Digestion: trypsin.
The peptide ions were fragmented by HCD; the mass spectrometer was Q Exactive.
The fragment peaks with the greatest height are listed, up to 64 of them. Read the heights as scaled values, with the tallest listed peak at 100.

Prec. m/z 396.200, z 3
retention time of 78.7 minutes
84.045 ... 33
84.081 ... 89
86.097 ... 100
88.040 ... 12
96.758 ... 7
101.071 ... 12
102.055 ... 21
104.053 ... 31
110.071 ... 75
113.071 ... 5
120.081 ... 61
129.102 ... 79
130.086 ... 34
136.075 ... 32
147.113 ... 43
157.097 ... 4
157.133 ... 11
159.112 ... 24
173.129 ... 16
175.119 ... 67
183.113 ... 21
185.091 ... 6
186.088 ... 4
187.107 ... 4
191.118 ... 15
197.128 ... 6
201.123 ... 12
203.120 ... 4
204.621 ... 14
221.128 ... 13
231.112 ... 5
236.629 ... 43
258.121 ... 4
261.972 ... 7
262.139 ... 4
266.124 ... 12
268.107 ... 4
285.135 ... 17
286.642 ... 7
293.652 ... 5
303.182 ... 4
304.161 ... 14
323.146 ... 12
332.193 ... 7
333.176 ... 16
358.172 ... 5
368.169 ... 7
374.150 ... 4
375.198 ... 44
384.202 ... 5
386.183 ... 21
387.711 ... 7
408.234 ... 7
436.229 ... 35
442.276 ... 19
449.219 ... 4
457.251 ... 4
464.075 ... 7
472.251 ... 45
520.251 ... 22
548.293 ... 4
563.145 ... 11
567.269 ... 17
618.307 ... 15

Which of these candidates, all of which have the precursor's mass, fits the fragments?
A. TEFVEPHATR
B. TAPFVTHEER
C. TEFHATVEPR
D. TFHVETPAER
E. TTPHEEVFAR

D; TFHVETPAER.

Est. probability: 98%
Matched peaks: 175.119 y1, 304.161 y2, 375.198 y3, 472.251 y4, 236.629 y4(2+), 386.183 b3, 358.172 b6(2+), 231.112 b2-18, 368.169 b3-18, 221.128 a2, 384.202 internal FHV, 84.045 imm E-18, 102.055 imm E, 110.071 imm H, 120.081 imm F